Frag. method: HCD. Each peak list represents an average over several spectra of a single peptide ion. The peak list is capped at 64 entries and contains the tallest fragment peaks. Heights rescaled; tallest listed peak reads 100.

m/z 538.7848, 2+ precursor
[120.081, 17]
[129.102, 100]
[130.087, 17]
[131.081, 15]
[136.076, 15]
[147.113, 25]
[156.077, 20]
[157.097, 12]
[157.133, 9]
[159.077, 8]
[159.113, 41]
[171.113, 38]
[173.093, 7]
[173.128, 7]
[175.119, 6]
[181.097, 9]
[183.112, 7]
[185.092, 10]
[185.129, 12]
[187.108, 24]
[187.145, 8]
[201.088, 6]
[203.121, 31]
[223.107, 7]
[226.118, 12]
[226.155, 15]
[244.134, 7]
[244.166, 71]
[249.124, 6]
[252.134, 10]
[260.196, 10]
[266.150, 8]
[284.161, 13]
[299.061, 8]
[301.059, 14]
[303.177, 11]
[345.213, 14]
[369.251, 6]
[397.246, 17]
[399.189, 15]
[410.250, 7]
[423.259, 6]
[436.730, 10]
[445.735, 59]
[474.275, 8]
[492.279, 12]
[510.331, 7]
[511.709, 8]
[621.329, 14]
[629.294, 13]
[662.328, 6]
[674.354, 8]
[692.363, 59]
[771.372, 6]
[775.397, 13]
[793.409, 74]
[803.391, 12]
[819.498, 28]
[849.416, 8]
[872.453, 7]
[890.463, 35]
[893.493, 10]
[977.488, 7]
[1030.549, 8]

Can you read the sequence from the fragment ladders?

Neutral precursor mass: 1075.555 Da, from m/z 538.7848 at charge 2+.

From the C-terminus, the y series, with water plus one proton (19.018) as its origin:
y1 147.113: +128.095 = K
y2 244.166: +97.053 = P
y3 345.213: +101.047 = T
y4 492.279: +147.066 = F
y5 621.329: +129.050 = E
y6 692.363: +71.034 = A
y7 793.409: +101.046 = T
y8 890.463: +97.054 = P
y9 977.488: +87.025 = S
From the last y ion to the whole peptide (MH+): 99.07 = V

The b ions, taken from the N-terminus, build up from a proton (1.007):
b2 187.108: +186.101 = a mass that would fit S + V
b3 284.161: +97.053 = P

The match is VSPTAEFTPK (calculated mass 1075.555 Da).

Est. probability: 99%
Ions assigned:
120.081: F immonium
129.102: y1-H2O
130.087: y1-NH3
147.113: y1
157.097: internal-SP-CO
159.113: a2
173.093: internal-TA
185.092: internal-SP
187.108: b2
201.088: internal-AE
226.155: y2-H2O
244.166: y2
249.124: internal-FT
266.150: b3-H2O
284.161: b3
345.213: y3
399.189: internal-PTAE
436.730: y8-H2O^2+
445.735: y8^2+
474.275: y4-H2O
492.279: y4
621.329: y5
674.354: y6-H2O
692.363: y6
775.397: y7-H2O
793.409: y7
872.453: y8-H2O
890.463: y8
977.488: y9